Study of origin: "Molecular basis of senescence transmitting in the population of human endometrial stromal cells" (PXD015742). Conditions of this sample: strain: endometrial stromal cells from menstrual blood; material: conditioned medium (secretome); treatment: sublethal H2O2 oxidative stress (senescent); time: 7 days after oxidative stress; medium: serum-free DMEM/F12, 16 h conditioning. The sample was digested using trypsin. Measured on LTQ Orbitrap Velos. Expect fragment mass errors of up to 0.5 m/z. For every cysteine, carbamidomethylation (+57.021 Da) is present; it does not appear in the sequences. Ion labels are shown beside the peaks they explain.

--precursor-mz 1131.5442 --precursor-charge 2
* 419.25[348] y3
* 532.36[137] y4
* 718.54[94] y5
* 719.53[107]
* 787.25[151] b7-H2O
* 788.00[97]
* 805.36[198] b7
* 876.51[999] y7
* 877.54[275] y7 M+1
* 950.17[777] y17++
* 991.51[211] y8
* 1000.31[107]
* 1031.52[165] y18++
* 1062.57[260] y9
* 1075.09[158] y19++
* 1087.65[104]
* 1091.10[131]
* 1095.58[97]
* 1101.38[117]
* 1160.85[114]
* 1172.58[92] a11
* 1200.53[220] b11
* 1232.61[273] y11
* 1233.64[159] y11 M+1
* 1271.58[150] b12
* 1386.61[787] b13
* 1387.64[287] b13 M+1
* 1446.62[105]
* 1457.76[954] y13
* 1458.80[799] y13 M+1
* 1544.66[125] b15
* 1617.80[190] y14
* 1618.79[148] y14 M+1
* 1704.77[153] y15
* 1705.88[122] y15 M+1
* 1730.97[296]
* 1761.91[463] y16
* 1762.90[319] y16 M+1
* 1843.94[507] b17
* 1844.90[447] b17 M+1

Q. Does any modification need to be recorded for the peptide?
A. No modifications to list.

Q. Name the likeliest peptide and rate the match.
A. ISYHGSCPQGLADSAWIPFR (99%)

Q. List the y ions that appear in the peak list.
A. y3, y4, y5, y7, y8, y9, y11, y13, y14, y15, y16, y17, y18 and y19.